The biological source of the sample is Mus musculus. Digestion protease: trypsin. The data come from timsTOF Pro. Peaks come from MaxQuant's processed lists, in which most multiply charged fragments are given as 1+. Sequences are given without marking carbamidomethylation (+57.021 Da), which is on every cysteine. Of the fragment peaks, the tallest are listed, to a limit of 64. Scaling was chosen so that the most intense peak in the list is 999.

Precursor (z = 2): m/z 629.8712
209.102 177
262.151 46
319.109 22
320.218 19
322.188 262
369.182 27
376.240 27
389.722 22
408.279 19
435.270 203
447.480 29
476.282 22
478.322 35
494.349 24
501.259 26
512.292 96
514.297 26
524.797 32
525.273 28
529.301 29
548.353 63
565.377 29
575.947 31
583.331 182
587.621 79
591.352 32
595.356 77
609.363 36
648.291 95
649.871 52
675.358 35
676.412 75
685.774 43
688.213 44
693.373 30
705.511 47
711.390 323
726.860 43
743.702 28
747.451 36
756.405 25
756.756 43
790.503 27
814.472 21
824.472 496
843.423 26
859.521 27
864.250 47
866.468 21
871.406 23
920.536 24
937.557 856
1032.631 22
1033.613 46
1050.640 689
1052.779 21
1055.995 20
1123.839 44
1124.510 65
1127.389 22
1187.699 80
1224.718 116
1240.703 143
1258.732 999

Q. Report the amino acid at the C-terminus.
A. That is arginine (R).

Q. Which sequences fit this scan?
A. AHLLLQAHLSR
ID confidence: very high
Could also be: none close

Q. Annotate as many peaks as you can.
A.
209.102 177 b2
262.151 46 y2
319.109 22 ?
320.218 19 ?
322.188 262 b3
369.182 27 ?
376.240 27 ?
389.722 22 ?
408.279 19 ?
435.270 203 b4
447.480 29 ?
476.282 22 ?
478.322 35 ?
494.349 24 ?
501.259 26 ?
512.292 96 y4
514.297 26 ?
524.797 32 ?
525.273 28 ?
529.301 29 ?
548.353 63 b5
565.377 29 ?
575.947 31 ?
583.331 182 y5
587.621 79 ?
591.352 32 ?
595.356 77 ?
609.363 36 ?
648.291 95 ?
649.871 52 ?
675.358 35 ?
676.412 75 b6
685.774 43 ?
688.213 44 ?
693.373 30 y6-18
705.511 47 ?
711.390 323 y6
726.860 43 ?
743.702 28 ?
747.451 36 b7
756.405 25 ?
756.756 43 ?
790.503 27 ?
814.472 21 ?
824.472 496 y7
843.423 26 ?
859.521 27 ?
864.250 47 ?
866.468 21 ?
871.406 23 ?
920.536 24 y8-17
937.557 856 y8
1032.631 22 y9-18
1033.613 46 y9-17
1050.640 689 y9
1052.779 21 ?
1055.995 20 ?
1123.839 44 ?
1124.510 65 ?
1127.389 22 ?
1187.699 80 y10
1224.718 116 ?
1240.703 143 ?
1258.732 999 p

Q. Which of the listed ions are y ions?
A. y2, y4, y5, y6, y7, y8, y9 and y10.

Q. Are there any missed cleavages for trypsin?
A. Zero.

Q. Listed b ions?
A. b2, b3, b4, b5, b6 and b7.